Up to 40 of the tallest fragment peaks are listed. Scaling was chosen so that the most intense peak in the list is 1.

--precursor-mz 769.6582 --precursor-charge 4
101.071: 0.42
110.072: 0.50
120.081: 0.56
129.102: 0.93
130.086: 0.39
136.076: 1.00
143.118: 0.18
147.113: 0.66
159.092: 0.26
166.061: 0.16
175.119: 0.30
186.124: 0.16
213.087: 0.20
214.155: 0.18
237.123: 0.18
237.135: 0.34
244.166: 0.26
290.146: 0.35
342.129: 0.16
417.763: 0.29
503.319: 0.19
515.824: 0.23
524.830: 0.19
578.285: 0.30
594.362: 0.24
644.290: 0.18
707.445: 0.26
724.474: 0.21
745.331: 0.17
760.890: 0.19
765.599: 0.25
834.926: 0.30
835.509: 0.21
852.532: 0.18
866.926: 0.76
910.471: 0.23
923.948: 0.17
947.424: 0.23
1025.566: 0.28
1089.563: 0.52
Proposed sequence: QLIK(cam)AIQLTYNPDESSKPNM(ox)IDAATLK (35%)
Annotated peaks: 101.071 [a1], 129.102 [y1-H2O], 130.086 [y1-NH3], 136.076 [imm Y], 147.113 [y1], 213.087 [internal-PD], 214.155 [a2], 342.129 [internal-PDE], 417.763 [b7-H2O++], 503.319 [y5], 524.830 [b9-H2O++], 578.285 [y16+++], 594.362 [b5-NH3], 644.290 [internal-PDESSK], 707.445 [b6-NH3], 724.474 [b6], 760.890 [y14++], 834.926 [y16-CH4SO++], 835.509 [b7-NH3], 852.532 [b7], 866.926 [y16++], 923.948 [y17++], 1025.566 [y10-CH4SO], 1089.563 [y10]

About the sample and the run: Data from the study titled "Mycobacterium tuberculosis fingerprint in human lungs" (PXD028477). The study's record names Homo sapiens and Mycobacterium tuberculosis H37Rv. Proof-of-concept study testing whether pulmonary tuberculosis can be diagnosed from exhaled breath condensate (EBC) by detecting Mycobacterium tuberculosis lipids, lipoarabinomannan and proteins. Label-free proteomics compared individual EBCs from smear-positive adult TB patients and culture- or smear-positive children with healthy adults, healthy children and adults with bacterial pneumonia, and followed some children during anti-TB treatment. The sample: material: exhaled breath condensate; extract: total protein, trypsin digest. For digestion, trypsin was used. Measurements were performed with Q Exactive HF-X as the instrument.